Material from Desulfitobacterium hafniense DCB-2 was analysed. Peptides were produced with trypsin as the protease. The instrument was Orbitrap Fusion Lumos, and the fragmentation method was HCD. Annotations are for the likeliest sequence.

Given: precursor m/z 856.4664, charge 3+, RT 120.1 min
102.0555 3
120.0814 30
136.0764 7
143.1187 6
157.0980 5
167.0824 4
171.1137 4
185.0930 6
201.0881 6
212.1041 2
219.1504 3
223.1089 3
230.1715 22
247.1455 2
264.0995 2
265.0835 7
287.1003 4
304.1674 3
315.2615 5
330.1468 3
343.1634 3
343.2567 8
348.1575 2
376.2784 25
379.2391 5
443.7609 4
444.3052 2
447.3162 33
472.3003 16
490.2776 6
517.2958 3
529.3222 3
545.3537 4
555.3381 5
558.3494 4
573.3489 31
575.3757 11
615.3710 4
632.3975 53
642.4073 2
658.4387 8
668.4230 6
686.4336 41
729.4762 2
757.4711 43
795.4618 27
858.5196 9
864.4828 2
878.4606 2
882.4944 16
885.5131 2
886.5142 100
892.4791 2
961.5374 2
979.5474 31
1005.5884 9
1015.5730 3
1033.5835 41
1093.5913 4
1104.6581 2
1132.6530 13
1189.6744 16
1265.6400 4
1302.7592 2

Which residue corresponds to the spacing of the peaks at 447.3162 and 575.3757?
Measured gap 128.0595 versus residue mass 128.0586: a match to glutamine (Q).

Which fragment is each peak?
102.0555 → imm(E)
120.0814 → imm(F)
136.0764 → imm(Y)
143.1187 → int(GL-CO)
157.0980 → int(VG)
167.0824 → int(PS-H2O)
171.1137 → int(GL)
185.0930 → int(PS)
201.0881 → int(AE)
212.1041 → int(NP)
219.1504 → int(FV-CO)
230.1715 → intact tag
247.1455 → int(FV)
287.1003 → int(GDN)
304.1674 → int(FVG)
315.2615 → a1
330.1468 → int(AEF-H2O)
343.1634 → int(GLGD)
343.2567 → b1
348.1575 → int(AEF)
376.2784 → y1
444.3052 → a2
447.3162 → y2
472.3003 → b2
490.2776 → y7++
545.3537 → a3
555.3381 → b3-H2O
558.3494 → y3-NH3
573.3489 → b3
575.3757 → y3
615.3710 → y4-NH3
632.3975 → y4
658.4387 → a4
668.4230 → b4-H2O
686.4336 → b4
729.4762 → a5
757.4711 → b5
795.4618 → y5
858.5196 → a6
864.4828 → y6-H2O
882.4944 → y6
886.5142 → b6
961.5374 → y7-H2O
979.5474 → y7
1005.5884 → a7
1015.5730 → b7-H2O
1033.5835 → b7
1093.5913 → y8
1104.6581 → a8
1132.6530 → b8
1189.6744 → b9
1265.6400 → y10
1302.7592 → b10

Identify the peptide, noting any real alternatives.
(+229.16)-IETIAEFVGLGDNPSYGQAK(+229.16) [99%]

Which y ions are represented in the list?
y1, y2, y3, y4, y5, y6, y7, y8 and y10.

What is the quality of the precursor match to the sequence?
m/z (calc) = 856.4634; error = +3.5 ppm.

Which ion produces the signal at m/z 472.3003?
m/z 472.3003 = b2; the first 2 residues (IE), charge 1+.

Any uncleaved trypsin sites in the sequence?
Zero missed sites.